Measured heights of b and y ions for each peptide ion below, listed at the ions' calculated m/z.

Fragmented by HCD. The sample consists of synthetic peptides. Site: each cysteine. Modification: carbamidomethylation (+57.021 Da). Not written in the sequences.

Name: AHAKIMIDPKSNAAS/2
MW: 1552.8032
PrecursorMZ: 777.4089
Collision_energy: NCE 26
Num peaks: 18
209.103 360 b2+
280.140 280 b3+
408.235 120 b4+
521.319 280 b5+
652.360 120 b6+
653.850 40 b12++
673.361 120 y13++
674.347 999 y7+
689.369 200 b13++
724.888 320 b14++
765.444 160 b7+
789.374 120 y8+
880.471 639 b8+
902.458 40 y9+
1033.498 160 y10+
1146.582 120 y11+
1274.677 40 y12+
1345.714 80 y13+

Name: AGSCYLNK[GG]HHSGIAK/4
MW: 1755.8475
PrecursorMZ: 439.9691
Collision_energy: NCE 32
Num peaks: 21
129.066 360 b2+
147.113 470 y1+
216.098 50 b3+
218.150 470 y2+
306.677 120 y6++
331.234 30 y3+
375.206 210 y7++
388.255 150 y4+
461.249 100 y11+++
475.287 430 y5+
496.275 230 y8++
514.593 260 y12+++
543.604 90 y13+++
553.297 679 y9++
609.839 809 y10++
612.346 430 y6+
691.370 999 y11++
749.405 310 y7+
771.386 340 y12++
991.543 60 y8+
1105.586 150 y9+

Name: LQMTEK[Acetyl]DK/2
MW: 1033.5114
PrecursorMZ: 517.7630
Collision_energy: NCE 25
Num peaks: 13
147.113 10 y1+
242.150 659 b2+
262.140 20 y2+
331.671 10 y5++
373.190 50 b3+
397.192 10 y6++
432.245 40 y3+
461.221 110 y7++
474.238 10 b4+
561.288 50 y4+
662.336 230 y5+
793.376 999 y6+
921.435 50 y7+

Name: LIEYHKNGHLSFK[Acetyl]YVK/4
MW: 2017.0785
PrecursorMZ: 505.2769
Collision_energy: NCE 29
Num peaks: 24
147.113 210 y1+
227.175 140 b2+
246.181 50 y2+
356.218 10 b3+
409.245 60 y3+
463.771 20 y7++
500.609 190 y12+++
532.300 40 y8++
537.288 10 b13+++
546.783 180 b9++
554.963 240 y13+++
560.811 30 y9++
579.350 60 y4+
597.977 729 y14+++
617.833 80 y10++
635.672 999 y15+++
681.880 200 y11++
726.419 110 y5+
750.410 230 y12++
805.428 30 b13++
813.451 340 y6+
831.941 150 y13++
896.462 70 y14++
926.535 160 y7+